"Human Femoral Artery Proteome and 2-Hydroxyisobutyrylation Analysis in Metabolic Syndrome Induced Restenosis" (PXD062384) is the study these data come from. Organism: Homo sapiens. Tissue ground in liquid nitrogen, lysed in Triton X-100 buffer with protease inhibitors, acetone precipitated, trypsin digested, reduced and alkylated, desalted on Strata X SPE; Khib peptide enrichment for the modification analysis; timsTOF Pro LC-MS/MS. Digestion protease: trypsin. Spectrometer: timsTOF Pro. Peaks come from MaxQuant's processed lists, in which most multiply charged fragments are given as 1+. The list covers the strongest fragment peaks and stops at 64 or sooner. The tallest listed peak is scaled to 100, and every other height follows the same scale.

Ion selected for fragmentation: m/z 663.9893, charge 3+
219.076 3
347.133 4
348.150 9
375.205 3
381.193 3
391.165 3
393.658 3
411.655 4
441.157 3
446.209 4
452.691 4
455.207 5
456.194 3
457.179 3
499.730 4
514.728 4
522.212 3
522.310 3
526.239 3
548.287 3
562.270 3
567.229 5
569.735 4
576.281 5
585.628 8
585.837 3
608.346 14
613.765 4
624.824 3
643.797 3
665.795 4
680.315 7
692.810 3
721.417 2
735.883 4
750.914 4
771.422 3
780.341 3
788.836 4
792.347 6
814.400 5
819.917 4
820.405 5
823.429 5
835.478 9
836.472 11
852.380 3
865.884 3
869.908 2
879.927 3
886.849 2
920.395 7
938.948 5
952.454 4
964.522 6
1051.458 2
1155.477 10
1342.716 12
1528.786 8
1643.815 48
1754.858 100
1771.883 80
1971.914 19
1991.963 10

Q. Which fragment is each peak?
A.
608.346: y5
721.417: y6
835.478: y7
964.522: y8
1342.716: y11
1528.786: y12
1643.815: y13
1771.883: y14
219.076: b2
347.133: b3
457.179: b7^2+
1155.477: b9
792.347: b13^2+
865.884: b14^2+
1754.858: y14-NH3
569.735: b9-NH3^2+
375.205: internal NFI
567.229: internal QN[Deamidated]WH

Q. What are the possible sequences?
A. SMQN[Deamidated]WHQLENLSNFIK (90%)

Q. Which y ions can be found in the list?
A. y5, y6, y7, y8, y11, y12, y13 and y14.

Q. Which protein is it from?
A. Calponin-2 (CNN2, Q99439), residues 78 to 93.

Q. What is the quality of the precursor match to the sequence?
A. That is an error of +2.3 ppm, since the calculated m/z is 663.9878.